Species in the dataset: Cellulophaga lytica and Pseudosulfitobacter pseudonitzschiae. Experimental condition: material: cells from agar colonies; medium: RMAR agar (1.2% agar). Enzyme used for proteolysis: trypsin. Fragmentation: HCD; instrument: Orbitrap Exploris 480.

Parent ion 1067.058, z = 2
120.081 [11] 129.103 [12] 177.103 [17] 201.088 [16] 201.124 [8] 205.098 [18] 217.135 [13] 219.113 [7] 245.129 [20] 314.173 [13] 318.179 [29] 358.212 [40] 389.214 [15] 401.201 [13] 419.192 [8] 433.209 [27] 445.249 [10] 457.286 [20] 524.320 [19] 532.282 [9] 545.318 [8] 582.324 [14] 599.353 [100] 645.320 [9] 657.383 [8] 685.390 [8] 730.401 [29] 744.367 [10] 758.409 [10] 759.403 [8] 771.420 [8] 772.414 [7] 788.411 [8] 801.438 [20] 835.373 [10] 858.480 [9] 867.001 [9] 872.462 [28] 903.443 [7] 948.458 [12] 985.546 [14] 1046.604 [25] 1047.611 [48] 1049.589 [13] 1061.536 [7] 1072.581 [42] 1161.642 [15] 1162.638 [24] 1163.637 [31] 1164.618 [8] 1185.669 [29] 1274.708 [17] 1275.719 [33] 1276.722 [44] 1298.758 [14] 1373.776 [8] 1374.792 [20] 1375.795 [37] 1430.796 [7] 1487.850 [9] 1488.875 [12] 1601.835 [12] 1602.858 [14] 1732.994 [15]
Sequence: GFLDVGDMLISLAAMPIANKG, secure
Mods: none
Molecular formula: C95H157N23O28S2
Calculated mass: 2132.1010 Da
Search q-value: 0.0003
Source protein: Pyruvate kinase (Celly_1256, F0RGQ5)
Residues: 445-465
Specificity: one end was not made by the enzyme
Order taken from the database: G1-F2, G6-M8, P16-I17, A18-G21
Assignments: y4 = 389.214, y6 = 599.353, y7 = 730.401, y8 = 801.438, y9 = 872.462, y10 = 985.546, y11 = 1072.581, y12 = 1185.669, y13 = 1298.758, y16 = 1601.835, b2 = 205.098, b3 = 318.179, b4 = 433.209, b5 = 532.282, b8 = 835.373, b9 = 948.458, b10 = 1061.536, y6-NH3 = 582.324, a2 = 177.103, int MLIS = 445.249, int PIANK = 524.320, immonium F = 120.081